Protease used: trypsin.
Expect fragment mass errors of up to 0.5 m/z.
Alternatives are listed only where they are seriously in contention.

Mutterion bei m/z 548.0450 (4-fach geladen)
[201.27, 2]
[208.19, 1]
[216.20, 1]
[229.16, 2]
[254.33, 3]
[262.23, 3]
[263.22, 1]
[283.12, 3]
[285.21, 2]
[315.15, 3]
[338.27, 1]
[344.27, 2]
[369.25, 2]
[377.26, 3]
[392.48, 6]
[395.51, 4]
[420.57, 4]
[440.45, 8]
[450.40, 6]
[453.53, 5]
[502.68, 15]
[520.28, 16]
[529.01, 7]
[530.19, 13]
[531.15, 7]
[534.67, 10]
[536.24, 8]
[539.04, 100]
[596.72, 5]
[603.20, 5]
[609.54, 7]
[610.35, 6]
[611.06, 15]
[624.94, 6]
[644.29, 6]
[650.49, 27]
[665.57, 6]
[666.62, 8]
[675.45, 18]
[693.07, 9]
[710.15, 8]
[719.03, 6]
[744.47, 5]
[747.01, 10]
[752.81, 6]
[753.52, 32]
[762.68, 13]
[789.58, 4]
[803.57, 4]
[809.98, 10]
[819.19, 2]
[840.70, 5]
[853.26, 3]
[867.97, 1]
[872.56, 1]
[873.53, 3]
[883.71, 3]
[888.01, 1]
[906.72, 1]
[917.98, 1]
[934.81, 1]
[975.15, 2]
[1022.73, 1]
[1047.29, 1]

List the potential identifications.
AK(+8)HPFEQFNLESSLIDAVK(+8) (0.99)

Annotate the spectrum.
753.52 (y7), 675.45 (b11^2), 611.06 (b10^2), 762.68 (b13^2), 809.98 (b14-18^2), 666.62 (y6), 440.45 (y4), 719.03 (b12^2), 840.70 (y8), 254.33 (y2), 819.19 (b14^2)

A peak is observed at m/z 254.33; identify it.
m/z 254.33 is labelled y2, which refers to the last 2 residues (VK), charge 1+.

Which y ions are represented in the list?
y2, y4, y6, y7 and y8.